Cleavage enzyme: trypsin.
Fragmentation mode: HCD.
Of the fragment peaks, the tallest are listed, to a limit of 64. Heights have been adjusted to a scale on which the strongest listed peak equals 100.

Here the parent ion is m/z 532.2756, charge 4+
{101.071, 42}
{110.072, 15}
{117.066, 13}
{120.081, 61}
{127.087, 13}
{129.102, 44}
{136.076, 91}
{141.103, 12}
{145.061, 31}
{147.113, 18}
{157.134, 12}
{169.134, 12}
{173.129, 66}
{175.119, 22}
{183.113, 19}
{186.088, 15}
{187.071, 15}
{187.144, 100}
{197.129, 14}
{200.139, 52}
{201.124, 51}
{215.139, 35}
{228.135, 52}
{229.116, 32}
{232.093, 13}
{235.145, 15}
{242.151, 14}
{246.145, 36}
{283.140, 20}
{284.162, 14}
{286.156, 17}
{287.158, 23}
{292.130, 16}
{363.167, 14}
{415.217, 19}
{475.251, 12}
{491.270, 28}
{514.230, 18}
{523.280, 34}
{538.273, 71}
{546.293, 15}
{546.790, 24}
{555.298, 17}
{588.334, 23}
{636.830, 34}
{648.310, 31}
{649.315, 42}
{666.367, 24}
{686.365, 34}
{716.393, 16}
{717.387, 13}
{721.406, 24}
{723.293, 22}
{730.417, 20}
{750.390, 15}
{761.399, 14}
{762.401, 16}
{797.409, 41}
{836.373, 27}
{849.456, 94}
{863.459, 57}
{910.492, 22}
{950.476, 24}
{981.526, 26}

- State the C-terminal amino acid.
  Arginine (R)

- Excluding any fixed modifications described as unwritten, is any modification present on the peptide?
  No.

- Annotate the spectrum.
  101.071 -> Imm-Q, 110.072 -> Imm-H, 117.066 -> a2, 136.076 -> Imm-Y, 145.061 -> b2, 175.119 -> y1, 232.093 -> b3, 283.140 -> internal PAN, 363.167 -> internal YQA, 491.270 -> y8(2+), 514.230 -> b6, 538.273 -> y4, 546.293 -> y9-H2O(2+), 546.790 -> y9-NH3(2+), 555.298 -> y9(2+), 636.830 -> y10(2+), 666.367 -> y5, 686.365 -> y11(2+), 750.390 -> y12(2+), 797.409 -> y6, 910.492 -> y7, 981.526 -> y8

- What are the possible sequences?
  SGSPANLQVYQAIMKPHER (confidence 99%)

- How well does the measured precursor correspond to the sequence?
  Using the theoretical m/z of 532.2757, one obtains an error of -0.3 ppm.